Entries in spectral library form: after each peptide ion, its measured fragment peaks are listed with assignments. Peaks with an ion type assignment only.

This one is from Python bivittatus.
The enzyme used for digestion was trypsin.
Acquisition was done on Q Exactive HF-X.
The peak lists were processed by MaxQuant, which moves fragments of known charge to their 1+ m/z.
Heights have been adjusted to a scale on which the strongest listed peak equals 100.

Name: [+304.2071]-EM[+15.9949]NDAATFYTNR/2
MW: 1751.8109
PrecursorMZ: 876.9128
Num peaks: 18
120.081 12 F immonium
175.119 26 y1
272.135 11 y2-NH3
305.214 10 intact tag
406.262 22 a1
434.257 36 b1
700.341 12 y5
746.364 31 b4-CH4SO
810.362 17 b4
817.401 13 b5-CH4SO
872.426 10 y7
888.439 10 b6-CH4SO
943.463 100 y8
989.487 10 b7-CH4SO
1035.473 9 b7-H2O
1172.534 14 y10
1255.570 28 y11-CH4SO
1752.818 90 prec
Estimated probability: 0.99

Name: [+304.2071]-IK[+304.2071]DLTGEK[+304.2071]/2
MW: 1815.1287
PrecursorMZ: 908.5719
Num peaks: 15
305.214 4 intact tag
390.303 2 a1
418.298 4 b1
451.320 6 y1
637.384 3 y3
738.431 3 y4
850.601 3 b2
851.516 6 y5
965.626 10 b3
966.542 3 y6
1078.712 3 b4
1179.760 3 b5
1365.823 5 b7
1398.845 5 y7
1816.134 100 prec
Estimated probability: 0.99

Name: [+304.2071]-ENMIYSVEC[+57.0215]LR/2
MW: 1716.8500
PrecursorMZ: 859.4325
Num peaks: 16
175.119 20 y1
305.214 6 intact tag
434.257 9 b1
448.233 10 y3
548.300 6 b2
679.340 11 b3
763.376 5 y6
792.424 11 b4
926.438 9 y7
955.488 7 b5
1024.508 5 b6-H2O
1039.523 6 y8
1042.519 4 b6
1170.562 5 y9
1284.607 12 y10
1717.857 100 prec
Estimated probability: 0.99